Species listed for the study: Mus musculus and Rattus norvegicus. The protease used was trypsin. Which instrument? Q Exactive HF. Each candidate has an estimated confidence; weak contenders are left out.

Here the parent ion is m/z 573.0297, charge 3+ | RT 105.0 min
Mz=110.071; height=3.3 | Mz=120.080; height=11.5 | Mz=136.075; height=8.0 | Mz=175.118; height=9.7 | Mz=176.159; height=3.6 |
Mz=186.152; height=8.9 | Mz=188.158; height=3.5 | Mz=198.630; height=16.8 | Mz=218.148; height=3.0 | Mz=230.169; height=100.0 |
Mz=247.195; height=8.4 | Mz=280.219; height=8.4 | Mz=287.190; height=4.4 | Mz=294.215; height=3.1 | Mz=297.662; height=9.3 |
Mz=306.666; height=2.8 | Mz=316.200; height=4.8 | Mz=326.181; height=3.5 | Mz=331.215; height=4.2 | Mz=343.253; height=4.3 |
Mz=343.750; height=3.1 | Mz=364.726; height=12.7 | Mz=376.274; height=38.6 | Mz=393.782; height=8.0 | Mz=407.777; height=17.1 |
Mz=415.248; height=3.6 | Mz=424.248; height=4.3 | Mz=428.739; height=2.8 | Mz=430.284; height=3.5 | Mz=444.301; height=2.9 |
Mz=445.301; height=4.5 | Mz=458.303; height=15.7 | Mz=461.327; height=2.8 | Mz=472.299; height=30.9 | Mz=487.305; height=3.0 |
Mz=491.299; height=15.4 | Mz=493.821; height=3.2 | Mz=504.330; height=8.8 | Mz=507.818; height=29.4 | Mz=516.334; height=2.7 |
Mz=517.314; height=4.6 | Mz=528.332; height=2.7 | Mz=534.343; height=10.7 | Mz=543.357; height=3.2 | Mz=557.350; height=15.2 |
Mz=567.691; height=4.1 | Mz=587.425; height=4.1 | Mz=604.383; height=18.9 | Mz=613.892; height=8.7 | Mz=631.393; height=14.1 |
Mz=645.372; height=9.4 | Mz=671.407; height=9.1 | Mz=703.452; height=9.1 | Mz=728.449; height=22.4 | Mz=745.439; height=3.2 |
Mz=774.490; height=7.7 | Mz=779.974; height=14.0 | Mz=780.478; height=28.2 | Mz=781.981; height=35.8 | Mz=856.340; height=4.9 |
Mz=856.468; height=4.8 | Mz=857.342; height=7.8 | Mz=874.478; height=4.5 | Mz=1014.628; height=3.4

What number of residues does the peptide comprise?
Peptide length = 9 residues.

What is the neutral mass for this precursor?
M = (m/z − 1.00728) × 3 = 1716.067 Da.

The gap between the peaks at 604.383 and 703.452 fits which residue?
Delta = 99.069; match: valine (V) (residue mass 99.068).

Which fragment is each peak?
230.169 (tag ion); 294.215 (b1++); 343.750 (b2++); 376.274 (y1); 407.777 (b3++); 472.299 (b4++); 491.299 (y2); 507.818 (b5++); 557.350 (b6++); 587.425 (b1); 604.383 (y3); 613.892 (b7++); 671.407 (b8++); 703.452 (y4); 774.490 (y5); 1014.628 (b5)

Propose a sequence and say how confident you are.
1) (tmt)-K(tmt)VQEAVLDK(tmt) (almost certain)